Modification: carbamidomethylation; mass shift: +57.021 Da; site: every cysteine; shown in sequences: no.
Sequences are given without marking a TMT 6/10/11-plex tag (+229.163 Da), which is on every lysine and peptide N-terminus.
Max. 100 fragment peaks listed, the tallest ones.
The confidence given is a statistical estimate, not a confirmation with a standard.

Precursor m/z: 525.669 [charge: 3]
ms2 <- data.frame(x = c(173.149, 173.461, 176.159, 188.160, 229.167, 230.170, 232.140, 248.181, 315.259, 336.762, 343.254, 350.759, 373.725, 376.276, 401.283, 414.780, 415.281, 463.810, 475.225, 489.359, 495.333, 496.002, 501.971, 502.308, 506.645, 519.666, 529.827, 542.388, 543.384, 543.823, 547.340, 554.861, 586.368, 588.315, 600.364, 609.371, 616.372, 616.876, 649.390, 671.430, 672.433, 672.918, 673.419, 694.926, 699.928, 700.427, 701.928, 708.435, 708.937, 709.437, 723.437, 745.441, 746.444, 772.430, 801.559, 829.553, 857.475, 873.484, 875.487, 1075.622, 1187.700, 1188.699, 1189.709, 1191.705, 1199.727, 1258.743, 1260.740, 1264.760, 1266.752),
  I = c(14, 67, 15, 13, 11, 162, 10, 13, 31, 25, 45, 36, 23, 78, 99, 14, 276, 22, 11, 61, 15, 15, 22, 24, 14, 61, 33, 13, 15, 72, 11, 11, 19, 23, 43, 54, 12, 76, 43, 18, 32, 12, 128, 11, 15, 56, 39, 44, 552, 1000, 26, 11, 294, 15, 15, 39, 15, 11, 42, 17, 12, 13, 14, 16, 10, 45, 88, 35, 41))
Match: LKEPCLK, probability 99%
PTMs: only the fixed ones | Molecular formula: C63[13C]12H130N13[15N]3O17S | Calculated monoisotopic mass: 1573.9834 Da | Explained intensity: 34% | Species: Homo sapiens | Observed mass: 1573.985 Da
Fragment matches: cleaved tag 230.170; a1 315.259; b1 343.254; b2(2+) 350.759; y4(2+) 373.725; y1 376.276; b3(2+) 415.281; b4(2+) 463.810; y2 489.359; prec-H2O(3+) 519.666; b5(2+) 543.823; b6(2+) 600.364; y6(2+) 616.876; y3 649.390; y4 746.444; a3 801.559; b3 829.553; y5-H2O 857.475; y5 875.487; b6 1199.727

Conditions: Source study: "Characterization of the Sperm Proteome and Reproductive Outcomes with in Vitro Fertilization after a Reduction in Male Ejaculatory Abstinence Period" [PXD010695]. The origin of the sample is Homo sapiens. Recorded for this sample: material: sperm from semen; clinical group: normal. Proteins were cut into peptides with trypsin. Which instrument and fragmentation? Orbitrap Fusion and HCD.